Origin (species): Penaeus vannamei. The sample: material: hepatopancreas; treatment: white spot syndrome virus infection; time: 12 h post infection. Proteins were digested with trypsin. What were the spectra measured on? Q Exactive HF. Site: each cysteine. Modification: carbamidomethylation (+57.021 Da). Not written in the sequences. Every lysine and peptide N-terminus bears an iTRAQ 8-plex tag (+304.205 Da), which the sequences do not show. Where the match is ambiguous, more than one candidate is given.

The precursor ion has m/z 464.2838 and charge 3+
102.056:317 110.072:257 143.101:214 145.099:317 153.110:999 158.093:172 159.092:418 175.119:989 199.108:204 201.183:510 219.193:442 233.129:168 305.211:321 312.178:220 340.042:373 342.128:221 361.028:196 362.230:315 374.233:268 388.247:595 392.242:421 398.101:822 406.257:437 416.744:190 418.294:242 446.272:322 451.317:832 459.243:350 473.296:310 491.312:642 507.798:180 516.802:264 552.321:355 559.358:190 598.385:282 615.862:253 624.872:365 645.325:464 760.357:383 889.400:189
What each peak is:
y(1) +R: 175.119
y(4) +SAL: 446.272
y(5) +I: 559.358
b(1) +L: 418.294
b(4)^2 +REE: 416.744
b(6)^2 +IS: 516.802
b(7)^2 +A: 552.321
y(1)-17: 158.093
b(6)-18^2: 507.798
imm(E): 102.056
cleaved tag: 305.211
Best candidate: LREEISALR
P(correct): 0.99
PTMs: only the fixed ones
Formula: C53[13C]7H107N18[15N]O18
Theoretical neutral mass: 1389.8247 Da
Precursor error: +3.5 ppm
Share of listed intensity explained: 24%
Backbone bonds with an ion: 6 of 8
Protein: VAMP-associated protein (C7M84_004512, A0A423TKA1)
Precursor neutral mass: 1389.830 Da